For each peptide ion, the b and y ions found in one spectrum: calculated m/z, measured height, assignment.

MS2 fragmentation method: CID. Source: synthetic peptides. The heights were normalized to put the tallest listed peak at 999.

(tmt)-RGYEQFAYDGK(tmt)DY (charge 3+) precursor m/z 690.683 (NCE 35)
  1359.653 (31) [b9+]
  1207.583 (31) [y8+]
  1081.563 (187) [b7+]
  1060.515 (156) [y7+]
  1010.526 (62) [b6+]
  989.478 (375) [y6+]
  944.983 (62) [b12++]
  863.457 (125) [b5+]
  826.414 (562) [y5+]
  735.399 (62) [b4+]
  732.846 (62) [y10++]
  711.387 (905) [y4+]
  708.841 (62) [b10++]
  680.330 (843) [b9++]
  654.366 (62) [y3+]
  622.817 (437) [b8++]
  606.356 (31) [b3+]
  541.285 (999) [b7++]
  530.761 (156) [y7++]
  505.766 (593) [b6++]
  495.243 (62) [y6++]
  432.232 (343) [b5++]
  368.203 (250) [b4++]

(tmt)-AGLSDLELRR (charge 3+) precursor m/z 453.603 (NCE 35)
  915.498 (40) [b7+]
  786.456 (20) [b6+]
  673.372 (410) [b5+]
  592.845 (130) [b9++]
  558.345 (20) [b4+]
  529.801 (30) [y9++]
  471.313 (30) [b3+]
  444.749 (20) [y7++]
  401.233 (20) [y6++]
  358.229 (20) [b2+]
  343.719 (999) [y5++]
  287.177 (10) [y4++]
  222.656 (160) [y3++]
  175.119 (60) [y1+]

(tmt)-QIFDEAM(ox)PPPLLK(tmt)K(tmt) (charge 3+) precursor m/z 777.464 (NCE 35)
  1250.860 (143) [y7+]
  1153.807 (143) [y6+]
  1080.523 (392) [b7+]
  1056.755 (178) [y5+]
  987.081 (71) [y13++]
  978.057 (36) [b13++]
  933.488 (214) [b6+]
  930.539 (71) [y12++]
  862.451 (143) [b5+]
  846.618 (36) [y3+]
  799.491 (107) [y10++]
  734.970 (71) [y9++]
  733.534 (321) [y2+]
  625.934 (999) [y7++]
  618.381 (71) [b3+]
  577.407 (143) [y6++]
  528.881 (178) [y5++]
  471.313 (71) [b2+]
  376.276 (36) [y1+]
  358.229 (71) [b1+]

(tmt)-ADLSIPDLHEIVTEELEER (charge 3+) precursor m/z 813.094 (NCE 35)
  1383.675 (100) [y11+]
  1320.700 (10) [b10+]
  1246.616 (440) [y10+]
  1191.657 (30) [b9+]
  1132.081 (130) [b18++]
  1117.573 (490) [y9+]
  1069.037 (110) [y18++]
  1067.559 (190) [b17++]
  1054.598 (430) [b8+]
  1011.523 (130) [y17++]
  1004.490 (599) [y8+]
  1003.038 (120) [b16++]
  954.981 (30) [y16++]
  946.496 (160) [b15++]
  941.514 (939) [b7+]
  911.465 (50) [y15++]
  905.421 (500) [y7+]
  881.975 (40) [b14++]
  854.923 (270) [y14++]
  826.487 (30) [b6+]
  817.454 (20) [b13++]
  806.397 (100) [y13++]
  804.373 (280) [y6+]
  766.930 (350) [b12++]
  748.883 (739) [y12++]
  729.434 (470) [b5+]
  717.396 (789) [b11++]
  692.341 (280) [y11++]
  675.331 (130) [y5+]
  660.854 (999) [b10++]
  623.812 (30) [y10++]
  616.350 (130) [b4+]
  596.332 (390) [b9++]
  559.290 (30) [y9++]
  546.288 (90) [y4+]
  529.318 (80) [b3+]
  502.748 (40) [y8++]
  433.204 (50) [y3+]
  416.234 (110) [b2+]
  402.690 (20) [y6++]
  304.162 (80) [y2+]
  301.207 (40) [b1+]

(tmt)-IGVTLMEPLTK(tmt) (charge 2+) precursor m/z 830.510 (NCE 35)
  1317.765 (250) [y10+]
  1284.744 (60) [b10+]
  1260.744 (50) [y9+]
  1183.696 (70) [b9+]
  1161.675 (350) [y8+]
  1070.612 (30) [b8+]
  1060.627 (190) [y7+]
  973.559 (699) [b7+]
  947.543 (350) [y6+]
  844.516 (290) [b6+]
  816.503 (110) [y5+]
  713.476 (300) [b5+]
  687.460 (999) [y4+]
  600.392 (250) [b4+]
  590.407 (30) [y3+]
  499.344 (230) [b3+]
  477.323 (150) [y2+]
  400.276 (180) [b2+]
  376.276 (140) [y1+]
  343.254 (110) [b1+]

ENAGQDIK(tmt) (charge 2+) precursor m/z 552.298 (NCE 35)
  860.504 (80) [y6+]
  789.467 (120) [y5+]
  732.445 (60) [y4+]
  728.321 (150) [b7+]
  615.237 (50) [b6+]
  604.387 (400) [y3+]
  500.210 (70) [b5+]
  489.360 (270) [y2+]
  487.777 (20) [y7++]
  430.756 (100) [y6++]
  395.237 (20) [y5++]
  376.276 (999) [y1+]
  372.151 (30) [b4+]
  366.726 (20) [y4++]
  315.130 (20) [b3+]
  244.093 (30) [b2+]

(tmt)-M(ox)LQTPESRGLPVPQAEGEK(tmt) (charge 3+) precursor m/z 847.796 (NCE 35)
  1083.557 (10) [b18++]
  1083.092 (20) [y18++]
  987.531 (20) [y7+]
  911.997 (20) [y15++]
  826.456 (999) [b13++]
  798.949 (50) [y13++]
  777.929 (20) [b12++]
  562.340 (20) [y3+]
  494.269 (10) [y7++]

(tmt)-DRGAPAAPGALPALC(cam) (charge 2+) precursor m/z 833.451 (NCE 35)
  1487.853 (50) [b14+]
  1374.769 (50) [b13+]
  1321.704 (60) [y14+]
  1206.679 (999) [b11+]
  1093.595 (190) [b10+]
  1037.545 (80) [y11+]
  1022.558 (30) [b9+]
  965.537 (20) [b8+]
  869.455 (190) [y9+]
  868.484 (579) [b7+]
  798.418 (380) [y8+]
  797.447 (140) [b6+]
  744.430 (669) [b14++]
  687.888 (839) [b13++]
  652.370 (90) [b12++]
  629.357 (140) [b4+]
  603.843 (420) [b11++]
  573.307 (70) [y5+]
  558.320 (10) [b3+]
  547.301 (210) [b10++]
  511.783 (90) [b9++]
  501.298 (20) [b2+]
  483.272 (10) [b8++]
  460.222 (400) [y4+]
  345.197 (40) [b1+]
  292.133 (90) [y2+]

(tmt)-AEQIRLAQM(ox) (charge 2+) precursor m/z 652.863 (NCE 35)
  1139.673 (40) [b8+]
  1011.615 (100) [b7+]
  1004.519 (90) [y8+]
  940.578 (70) [b6+]
  875.477 (130) [y7+]
  827.494 (40) [b5+]
  747.418 (50) [y6+]
  671.393 (80) [b4+]
  634.334 (130) [y5+]
  570.340 (999) [b8++]
  558.308 (160) [b3+]
  506.311 (130) [b7++]
  478.233 (60) [y4+]
  470.793 (60) [b6++]
  430.250 (190) [b2+]
  414.250 (130) [b5++]
  365.149 (20) [y3+]
  301.207 (80) [b1+]
  294.112 (20) [y2+]

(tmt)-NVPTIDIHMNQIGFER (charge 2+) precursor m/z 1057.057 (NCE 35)
  1938.995 (70) [b15+]
  1809.952 (10) [b14+]
  1769.900 (80) [y15+]
  1670.832 (999) [y14+]
  1605.862 (40) [b12+]
  1573.779 (60) [y13+]
  1492.778 (70) [b11+]
  1472.731 (50) [y12+]
  1364.719 (40) [b10+]
  1359.647 (220) [y11+]
  1250.677 (60) [b9+]
  1244.620 (889) [y10+]
  1131.536 (260) [y9+]
  1119.636 (100) [b8+]
  994.477 (170) [y8+]
  982.577 (160) [b7+]
  970.001 (50) [b15++]
  905.480 (30) [b14++]
  885.454 (100) [y15++]
  869.493 (729) [b6+]
  863.437 (130) [y7+]
  835.920 (70) [y14++]
  831.945 (30) [b13++]
  803.435 (20) [b12++]
  754.466 (80) [b5+]
  749.394 (30) [y6+]
  746.893 (50) [b11++]
  736.869 (40) [y12++]
  682.863 (30) [b10++]
  641.382 (80) [b4+]
  622.814 (20) [y10++]
  621.336 (60) [y5+]
  560.322 (20) [b8++]
  508.251 (50) [y4+]
  443.282 (420) [b2+]
  344.213 (220) [b1+]

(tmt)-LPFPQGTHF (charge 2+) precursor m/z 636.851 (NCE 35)
  970.556 (999) [b7+]
  930.447 (679) [y8+]
  869.508 (220) [b6+]
  833.394 (10) [y7+]
  812.487 (310) [b5+]
  686.326 (470) [y6+]
  684.428 (20) [b4+]
  589.273 (30) [y5+]
  587.375 (749) [b3+]
  554.311 (919) [b8++]
  461.214 (140) [y4+]
  440.307 (20) [b2+]
  404.193 (40) [y3+]
  343.254 (729) [b1+]
  303.145 (350) [y2+]
  231.111 (10) [y4++]

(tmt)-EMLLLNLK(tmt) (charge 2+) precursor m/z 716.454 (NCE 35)
  1073.695 (260) [y7+]
  1056.632 (170) [b7+]
  943.548 (260) [b6+]
  942.655 (240) [y6+]
  829.571 (719) [y5+]
  716.421 (150) [b4+]
  603.403 (999) [y3+]
  490.253 (370) [b2+]
  489.360 (210) [y2+]
  471.831 (30) [y6++]
  376.276 (230) [y1+]
  359.213 (220) [b1+]

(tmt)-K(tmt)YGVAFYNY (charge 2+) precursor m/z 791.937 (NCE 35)
  1287.750 (40) [b7+]
  1124.687 (80) [b6+]
  996.446 (10) [y8+]
  977.618 (90) [b5+]
  906.581 (70) [b4+]
  807.513 (10) [b3+]
  750.491 (20) [b2+]
  701.400 (999) [b8++]
  644.379 (360) [b7++]
  587.428 (50) [b1+]
  562.847 (300) [b6++]
  489.313 (200) [b5++]
  459.187 (10) [y3+]
  453.794 (90) [b4++]
  296.124 (10) [y2+]